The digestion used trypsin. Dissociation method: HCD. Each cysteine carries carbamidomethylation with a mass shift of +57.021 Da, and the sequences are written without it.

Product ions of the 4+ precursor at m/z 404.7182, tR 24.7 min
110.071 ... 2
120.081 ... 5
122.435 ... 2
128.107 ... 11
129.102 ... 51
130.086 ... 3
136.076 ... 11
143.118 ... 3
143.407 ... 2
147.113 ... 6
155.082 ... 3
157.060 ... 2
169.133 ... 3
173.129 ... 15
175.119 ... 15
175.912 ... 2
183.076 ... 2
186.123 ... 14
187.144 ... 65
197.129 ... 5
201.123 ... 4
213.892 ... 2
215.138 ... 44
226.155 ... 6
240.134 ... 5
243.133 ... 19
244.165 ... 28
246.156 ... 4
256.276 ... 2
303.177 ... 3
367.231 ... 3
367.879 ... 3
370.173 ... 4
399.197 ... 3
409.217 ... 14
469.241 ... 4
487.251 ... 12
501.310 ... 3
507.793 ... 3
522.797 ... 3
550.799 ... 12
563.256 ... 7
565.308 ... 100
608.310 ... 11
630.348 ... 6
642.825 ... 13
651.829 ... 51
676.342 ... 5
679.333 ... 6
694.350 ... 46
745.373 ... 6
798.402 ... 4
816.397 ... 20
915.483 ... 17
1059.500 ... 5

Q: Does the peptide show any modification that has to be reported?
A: No.

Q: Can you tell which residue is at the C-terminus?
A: Lysine, symbol K.

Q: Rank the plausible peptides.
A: VTISDGKVADEEKPK
Probability: 0.99

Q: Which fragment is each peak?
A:
mz,ion
129.102,y1-H2O
130.086,y1-NH3
147.113,y1
173.129,a2
201.123,b2
226.155,y2-H2O
244.165,y2
501.310,y4
550.799,y10++
608.310,y11++
630.348,y5
642.825,y12-H2O++
651.829,y12++
745.373,y6
798.402,y7-H2O
816.397,y7
915.483,y8

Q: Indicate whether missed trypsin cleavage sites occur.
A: 1 (after K7).